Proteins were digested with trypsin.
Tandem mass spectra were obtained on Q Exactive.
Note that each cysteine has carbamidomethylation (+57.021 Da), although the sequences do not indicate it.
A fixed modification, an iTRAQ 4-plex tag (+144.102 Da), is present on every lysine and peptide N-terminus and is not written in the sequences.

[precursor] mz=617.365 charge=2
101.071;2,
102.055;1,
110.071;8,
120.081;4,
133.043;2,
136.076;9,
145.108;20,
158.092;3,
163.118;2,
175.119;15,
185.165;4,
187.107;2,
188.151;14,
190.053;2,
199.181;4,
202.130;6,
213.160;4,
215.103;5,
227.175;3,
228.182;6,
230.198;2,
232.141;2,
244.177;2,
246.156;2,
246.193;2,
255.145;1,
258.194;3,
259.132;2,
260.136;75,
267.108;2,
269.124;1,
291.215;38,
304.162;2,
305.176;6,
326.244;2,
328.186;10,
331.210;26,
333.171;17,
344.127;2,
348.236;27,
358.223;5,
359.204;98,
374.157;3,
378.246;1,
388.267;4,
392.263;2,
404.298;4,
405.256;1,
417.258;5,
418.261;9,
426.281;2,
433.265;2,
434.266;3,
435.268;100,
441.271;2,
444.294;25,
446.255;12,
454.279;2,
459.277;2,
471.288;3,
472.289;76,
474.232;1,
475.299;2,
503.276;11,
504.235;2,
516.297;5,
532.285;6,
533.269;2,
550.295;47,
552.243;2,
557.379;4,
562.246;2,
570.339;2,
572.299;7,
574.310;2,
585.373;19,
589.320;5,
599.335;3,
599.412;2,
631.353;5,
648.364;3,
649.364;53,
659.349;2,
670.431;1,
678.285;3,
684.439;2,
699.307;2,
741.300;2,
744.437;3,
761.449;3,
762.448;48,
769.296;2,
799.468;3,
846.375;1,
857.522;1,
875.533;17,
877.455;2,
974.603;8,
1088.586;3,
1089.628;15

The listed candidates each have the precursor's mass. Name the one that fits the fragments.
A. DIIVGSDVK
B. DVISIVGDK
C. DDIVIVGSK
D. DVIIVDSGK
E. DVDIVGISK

D (DVIIVDSGK). b and y ions matched: 5 for A, 7 for B, 6 for C, 14 for D and 7 for E.

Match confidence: 0.99
Peak annotations: 291.215 is y1; 348.236 is y2; 435.268 is y3; 550.295 is y4; 649.364 is y5; 762.448 is y6; 875.533 is y7; 974.603 is y8; 260.136 is b1; 359.204 is b2; 472.289 is b3; 585.373 is b4; 684.439 is b5; 799.468 is b6; 417.258 is y3-H2O; 532.285 is y4-H2O; 533.269 is y4-NH3; 631.353 is y5-H2O; 744.437 is y6-H2O; 857.522 is y7-H2O; 454.279 is b3-H2O; 232.141 is a1; 331.210 is a2; 444.294 is a3; 557.379 is a4; 185.165 is int. VI-CO; 187.107 is int. VD-CO; 199.181 is int. II-CO; 213.160 is int. VI; 215.103 is int. VD; 227.175 is int. II; 326.244 is int. VII; 328.186 is int. IVD; 441.271 is int. IIVD; 145.108 is intact tag